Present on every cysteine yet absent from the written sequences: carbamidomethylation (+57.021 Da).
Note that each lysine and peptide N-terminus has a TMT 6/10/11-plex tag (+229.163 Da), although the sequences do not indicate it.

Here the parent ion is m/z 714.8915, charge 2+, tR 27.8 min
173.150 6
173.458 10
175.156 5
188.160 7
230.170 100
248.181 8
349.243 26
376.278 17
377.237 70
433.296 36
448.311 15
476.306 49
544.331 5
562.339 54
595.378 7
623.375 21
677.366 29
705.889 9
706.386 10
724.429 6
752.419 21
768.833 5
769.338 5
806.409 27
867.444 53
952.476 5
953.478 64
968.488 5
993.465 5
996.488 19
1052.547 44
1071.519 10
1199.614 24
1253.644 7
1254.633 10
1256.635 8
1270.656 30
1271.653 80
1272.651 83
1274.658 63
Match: FVFEDEGK, very high, 99%
Modified residues: only the fixed ones | Precursor mass error: -1.2 ppm | Matched intensity: 64% | Bond coverage: 7 of 7 | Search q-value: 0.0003
What each peak is:
cleaved tag	230.170
a1	349.243
y1	376.278
b1	377.237
y2	433.296
a2	448.311
b2	476.306
y3-H2O	544.331
y3	562.339
a3	595.378
b3	623.375
y4	677.366
p-H2O²⁺	705.889
p-H2O²⁺+i	706.386
b4	752.419
y5	806.409
b5	867.444
y6	953.478
a6	968.488
b6	996.488
y7	1052.547

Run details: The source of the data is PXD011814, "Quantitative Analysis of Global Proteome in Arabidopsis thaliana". Origin (species): Arabidopsis thaliana. The sample: material: seedling. Digest: trypsin. The peptide ions were fragmented by HCD; the mass spectrometer was Q Exactive.